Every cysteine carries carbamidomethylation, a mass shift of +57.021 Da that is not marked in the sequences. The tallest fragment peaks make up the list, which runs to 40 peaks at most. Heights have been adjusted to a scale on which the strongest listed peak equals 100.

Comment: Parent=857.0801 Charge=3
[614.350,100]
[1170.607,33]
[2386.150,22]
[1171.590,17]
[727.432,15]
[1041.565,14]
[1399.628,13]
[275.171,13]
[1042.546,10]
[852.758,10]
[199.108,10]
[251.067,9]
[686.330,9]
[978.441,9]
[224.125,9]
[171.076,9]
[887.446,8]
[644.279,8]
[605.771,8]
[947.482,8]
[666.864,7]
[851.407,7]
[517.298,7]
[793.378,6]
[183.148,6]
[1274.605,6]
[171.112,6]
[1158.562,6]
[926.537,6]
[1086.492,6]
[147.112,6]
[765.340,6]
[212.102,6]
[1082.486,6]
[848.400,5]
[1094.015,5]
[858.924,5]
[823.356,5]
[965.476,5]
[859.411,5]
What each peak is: y1 at 147.112; y2 at 275.171; y4 at 517.298; y5 at 614.350; y6 at 727.432; y8 at 926.537; y9 at 1041.565; y10 at 1170.607; y15(2+) at 858.924; b2 at 199.108; b12 at 1399.628; b17(2+) at 978.441; a2 at 171.112; precursor-NH3(3+) at 851.407
Potential peptides:
  TPEEMKHSQSMIEDAQLPLEQK, probability 90%
Chemical formula: C108H177N29O39S2
Calculated monoisotopic mass: 2568.2200 Da
Precursor error: -0.6 ppm
Matched intensity: 54%
Bond coverage: 10 of 21
Taxon: Homo sapiens
Measured neutral mass: 2568.218 Da
Order taken from the database: T1-P2, E3-H7, S8-I12, A15-Q16, L19-E20

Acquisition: Sample source (organism): Homo sapiens. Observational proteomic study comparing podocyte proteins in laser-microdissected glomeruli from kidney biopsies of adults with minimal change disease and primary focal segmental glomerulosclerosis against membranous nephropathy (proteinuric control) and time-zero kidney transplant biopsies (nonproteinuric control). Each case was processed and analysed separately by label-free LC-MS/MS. Conditions of this sample: material: kidney glomeruli (laser-microdissected, FFPE biopsy); clinical group: membranous nephropathy. Digestion was done with trypsin. Instrument: Q Exactive.